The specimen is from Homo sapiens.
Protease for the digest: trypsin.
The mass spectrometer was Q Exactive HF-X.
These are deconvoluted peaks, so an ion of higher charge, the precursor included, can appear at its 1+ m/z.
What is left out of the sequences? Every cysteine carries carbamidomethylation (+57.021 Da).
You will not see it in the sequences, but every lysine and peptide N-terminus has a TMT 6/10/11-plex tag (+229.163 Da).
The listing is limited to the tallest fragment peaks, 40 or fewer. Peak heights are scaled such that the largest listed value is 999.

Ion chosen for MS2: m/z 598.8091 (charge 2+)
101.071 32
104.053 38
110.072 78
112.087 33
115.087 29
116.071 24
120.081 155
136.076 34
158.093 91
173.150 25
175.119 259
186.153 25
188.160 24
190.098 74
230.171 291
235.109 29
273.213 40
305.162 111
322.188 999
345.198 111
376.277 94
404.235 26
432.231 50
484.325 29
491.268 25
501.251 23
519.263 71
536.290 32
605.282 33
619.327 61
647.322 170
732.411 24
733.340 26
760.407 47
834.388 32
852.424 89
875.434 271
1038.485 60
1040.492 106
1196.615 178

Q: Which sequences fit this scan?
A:
* DSSQLDFR (prob. 0.99)

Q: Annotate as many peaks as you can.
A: {"y1": 175.12, "y2": 322.19, "y7": 852.42, "b1": 345.20, "b2": 432.23, "b3": 519.26, "b4": 647.32, "b5": 760.41, "b6": 875.43, "y1-17": 158.09, "y2-17": 305.16, "b3-18": 501.25, "a2": 404.24, "a3": 491.27, "a4": 619.33, "a5": 732.41, "parent": 1196.62, "immonium Q": 101.07, "immonium R-17": 112.09, "immonium F": 120.08, "tag ion": 230.17}